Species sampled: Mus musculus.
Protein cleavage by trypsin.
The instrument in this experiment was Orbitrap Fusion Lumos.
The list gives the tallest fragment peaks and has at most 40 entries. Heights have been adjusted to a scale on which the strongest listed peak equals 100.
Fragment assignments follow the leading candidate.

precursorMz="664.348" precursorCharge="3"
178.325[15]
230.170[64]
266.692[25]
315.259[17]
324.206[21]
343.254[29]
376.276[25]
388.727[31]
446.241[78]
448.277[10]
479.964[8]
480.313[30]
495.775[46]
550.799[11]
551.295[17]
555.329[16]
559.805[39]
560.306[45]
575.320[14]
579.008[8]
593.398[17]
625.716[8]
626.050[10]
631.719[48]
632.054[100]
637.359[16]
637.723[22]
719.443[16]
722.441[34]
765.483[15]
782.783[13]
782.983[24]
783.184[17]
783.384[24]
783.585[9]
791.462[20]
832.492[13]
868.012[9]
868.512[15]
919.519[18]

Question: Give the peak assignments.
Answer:
intact tag 230.17
y2 2+ 266.69
a1 315.26
y3 2+ 324.21
b1 343.25
y1 376.28
y4 2+ 388.73
y5 2+ 446.24
b2 480.31
y6 2+ 495.78
y7-H2O 2+ 550.80
y7-NH3 2+ 551.30
y7 2+ 559.81
y7 2+ 13C 560.31
b3 593.40
b4 722.44

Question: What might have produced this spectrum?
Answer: [TMT6plex]-IHLEC[Trioxidation]QVDEDRK[TMT6plex]
Match confidence: strong
Alternatives: none

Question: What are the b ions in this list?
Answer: b1, b2, b3 and b4.